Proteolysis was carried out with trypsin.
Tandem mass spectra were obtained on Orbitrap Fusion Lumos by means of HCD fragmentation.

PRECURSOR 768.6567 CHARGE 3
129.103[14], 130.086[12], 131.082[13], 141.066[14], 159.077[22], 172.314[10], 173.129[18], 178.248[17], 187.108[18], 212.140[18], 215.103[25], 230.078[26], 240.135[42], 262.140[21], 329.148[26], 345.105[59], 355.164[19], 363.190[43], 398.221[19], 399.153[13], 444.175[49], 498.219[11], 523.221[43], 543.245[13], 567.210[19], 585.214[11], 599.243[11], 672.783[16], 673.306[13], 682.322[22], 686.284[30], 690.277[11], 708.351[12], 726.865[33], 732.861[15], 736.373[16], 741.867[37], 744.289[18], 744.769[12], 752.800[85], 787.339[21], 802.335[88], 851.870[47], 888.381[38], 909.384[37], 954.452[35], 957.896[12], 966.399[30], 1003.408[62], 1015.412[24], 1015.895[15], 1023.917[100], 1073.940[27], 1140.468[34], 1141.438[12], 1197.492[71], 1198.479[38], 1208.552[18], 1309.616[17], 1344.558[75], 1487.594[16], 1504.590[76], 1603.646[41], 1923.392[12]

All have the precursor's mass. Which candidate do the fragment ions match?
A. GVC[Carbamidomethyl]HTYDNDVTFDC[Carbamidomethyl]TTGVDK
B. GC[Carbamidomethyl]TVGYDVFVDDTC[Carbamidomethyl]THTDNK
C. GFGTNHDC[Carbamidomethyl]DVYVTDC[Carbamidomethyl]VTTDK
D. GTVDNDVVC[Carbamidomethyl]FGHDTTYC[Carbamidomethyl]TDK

Answer D: GTVDNDVVC[Carbamidomethyl]FGHDTTYC[Carbamidomethyl]TDK. b and y ions matched to peaks: 1 for A, 1 for B, 2 for C and 21 for D.

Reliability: almost certain, 99%
Interpreted peaks:
- y1-H2O, 129.10
- y1-NH3, 130.09
- a2, 131.08
- b2-H2O, 141.07
- b2, 159.08
- internal VD-CO, 187.11
- internal VD, 215.10
- internal DN, 230.08
- b3-H2O, 240.14
- y2, 262.14
- internal VDN, 329.15
- internal DND, 345.11
- b4-H2O, 355.16
- y3, 363.19
- internal VDND, 444.18
- y4, 523.22
- b6-NH3, 585.21
- y10^2+, 599.24
- y11^2+, 672.78
- y5, 686.28
- y12-NH3^2+, 744.29
- y12^2+, 752.80
- y6, 787.34
- y13^2+, 802.34
- y14^2+, 851.87
- y7, 888.38
- y15^2+, 909.38
- y16-NH3^2+, 957.90
- y16^2+, 966.40
- y8, 1003.41
- y17-NH3^2+, 1015.41
- y17^2+, 1023.92
- y9, 1140.47
- y10, 1197.49
- y11, 1344.56
- y12, 1504.59
- y13, 1603.65